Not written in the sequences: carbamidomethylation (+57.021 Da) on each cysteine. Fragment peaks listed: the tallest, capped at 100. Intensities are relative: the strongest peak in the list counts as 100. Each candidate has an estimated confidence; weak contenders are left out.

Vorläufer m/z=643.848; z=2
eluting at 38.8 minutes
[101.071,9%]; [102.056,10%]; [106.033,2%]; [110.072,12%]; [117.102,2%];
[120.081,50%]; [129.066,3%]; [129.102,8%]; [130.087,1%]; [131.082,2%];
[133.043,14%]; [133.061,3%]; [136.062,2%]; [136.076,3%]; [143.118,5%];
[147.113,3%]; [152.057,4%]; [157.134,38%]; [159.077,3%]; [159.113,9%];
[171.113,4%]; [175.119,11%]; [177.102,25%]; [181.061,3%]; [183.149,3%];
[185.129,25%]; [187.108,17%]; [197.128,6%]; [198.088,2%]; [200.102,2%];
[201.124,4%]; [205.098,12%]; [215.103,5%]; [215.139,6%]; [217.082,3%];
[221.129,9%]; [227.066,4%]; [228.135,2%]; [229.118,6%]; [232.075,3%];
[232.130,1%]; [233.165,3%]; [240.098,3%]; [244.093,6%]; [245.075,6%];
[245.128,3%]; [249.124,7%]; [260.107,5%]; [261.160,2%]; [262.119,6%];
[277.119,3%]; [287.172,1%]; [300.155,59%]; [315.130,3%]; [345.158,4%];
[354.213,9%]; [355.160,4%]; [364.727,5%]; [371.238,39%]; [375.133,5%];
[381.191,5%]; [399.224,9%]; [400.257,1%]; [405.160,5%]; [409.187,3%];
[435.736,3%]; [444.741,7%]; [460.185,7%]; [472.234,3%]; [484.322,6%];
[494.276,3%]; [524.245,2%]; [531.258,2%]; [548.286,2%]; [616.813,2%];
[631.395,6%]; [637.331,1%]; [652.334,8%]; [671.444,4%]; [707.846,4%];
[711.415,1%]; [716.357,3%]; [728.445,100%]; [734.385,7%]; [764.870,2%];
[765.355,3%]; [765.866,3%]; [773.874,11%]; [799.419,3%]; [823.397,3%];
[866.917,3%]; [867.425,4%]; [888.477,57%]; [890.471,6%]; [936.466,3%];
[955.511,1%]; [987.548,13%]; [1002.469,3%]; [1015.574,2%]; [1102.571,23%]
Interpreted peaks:
* 728.445 = y6
* 300.155 = b3
* 888.477 = y7
* 120.081 = imm. F
* 371.238 = y3
* 157.134 = a2
* 185.129 = b2
* 1102.571 = y9
* 187.108 = DV-CO internal
* 133.043 = imm. C(cam)
* 987.548 = y8
* 175.119 = y1
* 399.224 = b4
* 354.213 = y3-NH3
* 444.741 = y7++
* 631.395 = y5
* 229.118 = LD internal
* 484.322 = y4
* 197.128 = PV internal
* 364.727 = y6++
* 375.133 = DVC internal
* 215.103 = DV internal
* 260.107 = VC internal
* 405.160 = CPF internal
* 201.124 = LD-CO internal
* 494.276 = y8++
* 245.128 = PF internal
* 233.165 = FI-CO internal
* 261.160 = FI internal
* 711.415 = y6-NH3
First choice: ALDVCPFIPVR, probability 0.99
PTMs: only the fixed ones | Elemental formula: C59H95N15O15S | Intensity explained: 64% | From protein: Formimidoyltransferase-cyclodeaminase (FTCD, O95954) | Residues: 87-97 | Taxon: Homo sapiens | Observed mass: 1285.681 Da | Order not shown by the fragments: A1-L2, P9-V10

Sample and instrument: Species of origin: Homo sapiens. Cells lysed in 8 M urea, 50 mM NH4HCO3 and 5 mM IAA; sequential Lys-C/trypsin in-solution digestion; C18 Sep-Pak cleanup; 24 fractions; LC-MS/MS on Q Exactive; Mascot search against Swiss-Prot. Acquired with HCD fragmentation.